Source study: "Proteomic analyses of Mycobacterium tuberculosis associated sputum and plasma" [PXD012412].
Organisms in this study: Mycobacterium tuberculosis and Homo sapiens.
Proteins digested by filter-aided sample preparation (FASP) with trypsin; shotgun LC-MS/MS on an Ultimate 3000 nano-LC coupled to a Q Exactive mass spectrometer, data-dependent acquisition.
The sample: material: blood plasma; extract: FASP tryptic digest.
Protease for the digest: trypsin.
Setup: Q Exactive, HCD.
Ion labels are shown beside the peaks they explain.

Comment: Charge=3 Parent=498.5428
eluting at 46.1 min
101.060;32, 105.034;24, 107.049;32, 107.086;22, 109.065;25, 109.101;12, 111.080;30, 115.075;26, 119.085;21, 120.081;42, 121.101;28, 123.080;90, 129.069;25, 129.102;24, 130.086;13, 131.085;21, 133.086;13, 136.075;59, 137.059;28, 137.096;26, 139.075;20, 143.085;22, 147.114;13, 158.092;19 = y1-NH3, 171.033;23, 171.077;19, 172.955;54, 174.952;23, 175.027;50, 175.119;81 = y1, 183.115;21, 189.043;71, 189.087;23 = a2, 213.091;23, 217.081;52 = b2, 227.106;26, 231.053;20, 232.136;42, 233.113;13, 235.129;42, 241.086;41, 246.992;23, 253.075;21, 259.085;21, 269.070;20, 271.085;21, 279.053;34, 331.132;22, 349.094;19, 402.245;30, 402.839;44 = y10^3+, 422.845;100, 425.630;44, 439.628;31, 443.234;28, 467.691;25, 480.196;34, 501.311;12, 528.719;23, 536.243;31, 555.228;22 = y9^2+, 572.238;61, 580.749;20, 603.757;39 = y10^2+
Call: TDAPDLPEENQAR and a calcium ion in place of two protons (+37.947 Da), position not fixed by the fragments
How sure: weak
Neutral mass: 1492.607 Da